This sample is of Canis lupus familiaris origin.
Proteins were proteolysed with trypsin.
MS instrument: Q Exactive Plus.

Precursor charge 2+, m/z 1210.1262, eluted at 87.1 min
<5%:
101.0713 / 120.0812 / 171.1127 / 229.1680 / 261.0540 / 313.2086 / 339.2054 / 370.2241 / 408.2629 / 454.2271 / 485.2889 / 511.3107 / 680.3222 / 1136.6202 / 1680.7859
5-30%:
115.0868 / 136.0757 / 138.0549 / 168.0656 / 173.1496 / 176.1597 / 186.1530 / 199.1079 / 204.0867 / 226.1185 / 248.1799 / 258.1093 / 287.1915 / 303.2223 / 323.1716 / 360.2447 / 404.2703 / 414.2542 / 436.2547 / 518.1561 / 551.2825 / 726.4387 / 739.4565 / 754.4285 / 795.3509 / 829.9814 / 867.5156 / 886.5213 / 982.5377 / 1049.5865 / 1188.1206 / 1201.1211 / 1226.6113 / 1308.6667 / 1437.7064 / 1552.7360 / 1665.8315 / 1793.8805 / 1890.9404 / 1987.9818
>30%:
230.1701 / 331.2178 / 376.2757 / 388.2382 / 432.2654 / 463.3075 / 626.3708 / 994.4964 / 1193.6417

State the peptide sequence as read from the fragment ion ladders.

The precursor, m/z 1210.1262 with charge state 2+, has neutral mass 2418.238 Da.

y ladder as read from the C-terminus, with water plus a proton (19.018) as the base:
y1 376.2757: +357.2579 = K(+229.16)
y2 463.3075: +87.0318 = S
y4 739.4565: +276.1490 = a gap that may be L/I + Y (this step gives no order)
y5 886.5213: +147.0648 = F
y6 1049.5865: +163.0652 = Y
y7 1136.6202: +87.0337 = S
y8 1193.6417: +57.0215 = G
y9 1308.6667: +115.0250 = D
y10 1437.7064: +129.0397 = E
y11 1552.7360: +115.0296 = D
y12 1665.8315: +113.0955 = L/I
y14 1890.9404: +225.1089 = a gap that may be P + Q (this step gives no order)
y15 1987.9818: +97.0414 = P
Step from the final y ion to the whole peptide (MH+): 431.26 = a gap consistent with T + T, after taking off the terminal +229.16

Series: b; read from: N-terminus; start: a proton (1.007):
b1 331.2178: +330.2105 = T with the terminal +229.16
b2 432.2654: +101.0476 = T
b4 626.3708: +194.1054 = a gap consistent with P + P
b5 754.4285: +128.0577 = Q
b6 867.5156: +113.0871 = L/I
b7 982.5377: +115.0221 = D
b9 1226.6113: +244.0736 = a gap that may be D + E, or M(+15.99) + P (this step gives no order)
b(n) 1680.7859: +454.1746 = a gap (residues unknown)
b(n) 1793.8805: +113.0946 = L/I
End of the b ladder to MH+ - H2O: 607.35 = a gap (residues unknown)

The complement of y 1890.9404 lies 97.06 from b 626.3708: P
The complement of y 463.3075 lies 163.06 from b 1793.8805: Y

The assignment is (+229.16)-TTPPQLDEDGSYFLYSK(+229.16), and calculation gives its mass as 2418.236 Da. The steps do not tell L from I, so the letters chosen there are not shown by the ladders.

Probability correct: 99%
Labelled peaks: 101.0713 = imm(Q), 120.0812 = imm(F), 136.0757 = imm(Y), 171.1127 = int(TP-28), 199.1079 = int(TP), 226.1185 = int(PQ), 230.1701 = whole tag, 303.2223 = a1, 323.1716 = int(PPQ), 331.2178 = b1, 339.2054 = int(PQL), 376.2757 = y1, 404.2703 = a2, 414.2542 = b2-18, 432.2654 = b2, 436.2547 = int(PPQL), 454.2271 = int(PQLD), 463.3075 = y2, 511.3107 = b3-18, 551.2825 = int(PPQLD), 626.3708 = b4, 680.3222 = int(PPQLDE), 726.4387 = a5, 739.4565 = y4, 754.4285 = b5, 867.5156 = b6, 886.5213 = y5, 982.5377 = b7, 994.4964 = y15^2, 1049.5865 = y6, 1136.6202 = y7, 1193.6417 = y8, 1201.1211 = parent-18^2, 1226.6113 = b9, 1308.6667 = y9, 1437.7064 = y10, 1552.7360 = y11, 1665.8315 = y12, 1680.7859 = b13, 1793.8805 = b14, 1890.9404 = y14, 1987.9818 = y15